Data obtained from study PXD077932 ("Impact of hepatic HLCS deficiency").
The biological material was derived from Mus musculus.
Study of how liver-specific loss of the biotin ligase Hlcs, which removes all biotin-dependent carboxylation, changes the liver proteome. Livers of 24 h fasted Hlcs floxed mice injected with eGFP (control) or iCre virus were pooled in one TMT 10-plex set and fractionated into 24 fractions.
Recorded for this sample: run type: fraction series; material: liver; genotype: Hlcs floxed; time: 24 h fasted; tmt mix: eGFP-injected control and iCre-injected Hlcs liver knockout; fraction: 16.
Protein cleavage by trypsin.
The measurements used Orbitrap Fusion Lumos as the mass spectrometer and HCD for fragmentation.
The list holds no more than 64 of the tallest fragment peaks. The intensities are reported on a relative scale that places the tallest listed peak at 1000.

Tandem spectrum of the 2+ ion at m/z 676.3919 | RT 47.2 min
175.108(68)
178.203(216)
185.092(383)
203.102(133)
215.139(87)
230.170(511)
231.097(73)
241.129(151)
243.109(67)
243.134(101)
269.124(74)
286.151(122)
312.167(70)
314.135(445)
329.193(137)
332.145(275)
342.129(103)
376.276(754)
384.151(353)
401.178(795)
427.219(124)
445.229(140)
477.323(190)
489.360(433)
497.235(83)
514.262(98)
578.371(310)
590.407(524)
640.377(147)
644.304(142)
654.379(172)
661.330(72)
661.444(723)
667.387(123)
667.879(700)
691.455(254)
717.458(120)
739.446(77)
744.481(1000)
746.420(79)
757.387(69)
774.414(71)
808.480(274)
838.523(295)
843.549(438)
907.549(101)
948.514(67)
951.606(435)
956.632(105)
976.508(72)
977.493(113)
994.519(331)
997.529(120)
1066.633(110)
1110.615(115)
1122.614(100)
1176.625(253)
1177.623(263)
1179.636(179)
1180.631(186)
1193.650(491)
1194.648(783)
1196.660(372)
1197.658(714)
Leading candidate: REDLFITTK[TMT6plex]
Reliability: leaning
Other contenders: REDIFLTTK[TMT6plex] (doubtful)
Observed mass: 1350.769 Da
Explained peaks (top candidate):
b3 401.178
y1 376.276
parent-NH3 2+ 667.879
whole tag 230.170
y6 951.606
b3-NH3 384.151
y3 578.371
y5 838.523
y4 691.455
y2 477.323
b5-NH3 644.304
parent-H2O 2+ 667.387
b2 286.151
y7 1066.633
b4 514.262
b4-NH3 497.235
a6 746.420
b2-NH3 269.124
b8 976.508
b5 661.330
b6 774.414
b6-NH3 757.387
a8 948.514